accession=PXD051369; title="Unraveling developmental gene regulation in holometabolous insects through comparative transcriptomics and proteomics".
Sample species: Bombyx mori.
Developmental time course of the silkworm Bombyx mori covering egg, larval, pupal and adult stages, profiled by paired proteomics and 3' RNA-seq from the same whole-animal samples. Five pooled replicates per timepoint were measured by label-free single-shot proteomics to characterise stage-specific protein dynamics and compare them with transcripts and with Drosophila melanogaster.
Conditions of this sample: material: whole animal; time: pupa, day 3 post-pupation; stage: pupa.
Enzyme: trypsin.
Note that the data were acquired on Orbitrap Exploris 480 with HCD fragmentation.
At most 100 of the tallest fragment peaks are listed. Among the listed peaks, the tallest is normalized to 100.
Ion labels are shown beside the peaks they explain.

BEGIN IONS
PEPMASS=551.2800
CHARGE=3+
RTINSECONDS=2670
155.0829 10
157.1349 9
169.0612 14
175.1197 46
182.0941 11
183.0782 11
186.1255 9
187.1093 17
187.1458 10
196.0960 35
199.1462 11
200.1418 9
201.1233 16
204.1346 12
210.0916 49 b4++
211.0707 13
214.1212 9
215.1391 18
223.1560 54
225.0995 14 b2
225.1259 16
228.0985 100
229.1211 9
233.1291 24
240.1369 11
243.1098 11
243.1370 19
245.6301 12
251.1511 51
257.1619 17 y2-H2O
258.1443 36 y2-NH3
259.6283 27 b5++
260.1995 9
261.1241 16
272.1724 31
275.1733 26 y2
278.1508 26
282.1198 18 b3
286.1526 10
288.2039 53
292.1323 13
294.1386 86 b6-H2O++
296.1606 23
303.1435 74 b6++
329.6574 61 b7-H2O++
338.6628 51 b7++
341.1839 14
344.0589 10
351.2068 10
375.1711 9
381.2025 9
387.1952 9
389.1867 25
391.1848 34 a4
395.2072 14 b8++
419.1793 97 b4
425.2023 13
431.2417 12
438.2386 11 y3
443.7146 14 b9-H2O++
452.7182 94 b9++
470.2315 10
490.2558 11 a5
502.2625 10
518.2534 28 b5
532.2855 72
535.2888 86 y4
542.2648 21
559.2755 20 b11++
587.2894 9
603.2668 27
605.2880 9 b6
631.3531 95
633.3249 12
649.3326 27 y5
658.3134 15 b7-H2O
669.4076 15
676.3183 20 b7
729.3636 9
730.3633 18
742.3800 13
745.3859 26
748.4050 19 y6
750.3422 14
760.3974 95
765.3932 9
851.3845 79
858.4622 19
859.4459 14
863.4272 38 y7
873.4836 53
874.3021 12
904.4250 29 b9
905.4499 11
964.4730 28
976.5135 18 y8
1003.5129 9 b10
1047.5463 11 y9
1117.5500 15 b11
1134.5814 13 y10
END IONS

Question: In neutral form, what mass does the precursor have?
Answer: Mass (neutral) 1650.818 Da, computed as (m/z − 1.00728) × 3.

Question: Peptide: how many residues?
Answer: Residue count: 15.

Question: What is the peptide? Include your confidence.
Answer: HSGHVSALDVNPYQK
Probability correct: 0.99